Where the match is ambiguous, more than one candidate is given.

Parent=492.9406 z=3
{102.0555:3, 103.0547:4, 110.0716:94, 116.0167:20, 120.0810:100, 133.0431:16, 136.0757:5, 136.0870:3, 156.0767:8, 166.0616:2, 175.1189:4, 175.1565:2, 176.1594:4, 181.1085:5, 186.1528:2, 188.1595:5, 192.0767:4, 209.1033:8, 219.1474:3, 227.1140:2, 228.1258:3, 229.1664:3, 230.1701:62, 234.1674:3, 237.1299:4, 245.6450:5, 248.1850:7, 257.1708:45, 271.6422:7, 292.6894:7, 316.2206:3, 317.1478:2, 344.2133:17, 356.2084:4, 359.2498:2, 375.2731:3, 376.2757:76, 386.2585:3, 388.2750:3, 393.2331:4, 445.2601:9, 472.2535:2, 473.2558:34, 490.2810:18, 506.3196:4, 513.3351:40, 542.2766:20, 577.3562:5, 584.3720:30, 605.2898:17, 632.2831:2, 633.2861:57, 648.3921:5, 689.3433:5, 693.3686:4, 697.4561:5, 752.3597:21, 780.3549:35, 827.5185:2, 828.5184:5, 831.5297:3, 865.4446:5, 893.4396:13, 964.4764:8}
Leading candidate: [+229.1629]-NEC[+57.0215]FLAHK[+229.1629]
Assignment confidence: very high, 99%
Bonds covered: 7 of 7; Organism: Canis lupus; Neutral mass: 1475.800 Da
Peaks accounted for: 102.0555 [immonium E]; 110.0716 [immonium H]; 120.0810 [immonium F]; 133.0431 [immonium C(cam)]; 181.1085 [internal-AH-CO]; 209.1033 [internal-AH]; 230.1701 [intact tag]; 257.1708 [y2^2]; 292.6894 [y3^2]; 316.2206 [a1]; 344.2133 [b1]; 359.2498 [y1-NH3]; 376.2757 [y1]; 445.2601 [a2]; 473.2558 [b2]; 513.3351 [y2]; 584.3720 [y3]; 605.2898 [a3]; 633.2861 [b3]; 697.4561 [y4]; 752.3597 [a4]; 780.3549 [b4]; 865.4446 [a5]; 893.4396 [b5]; 964.4764 [b6]

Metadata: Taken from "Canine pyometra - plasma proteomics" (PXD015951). Species of origin: Canis lupus familiaris. Experimental condition: material: blood plasma. Proteins were cut into peptides with trypsin. Instrument of acquisition: Q Exactive Plus.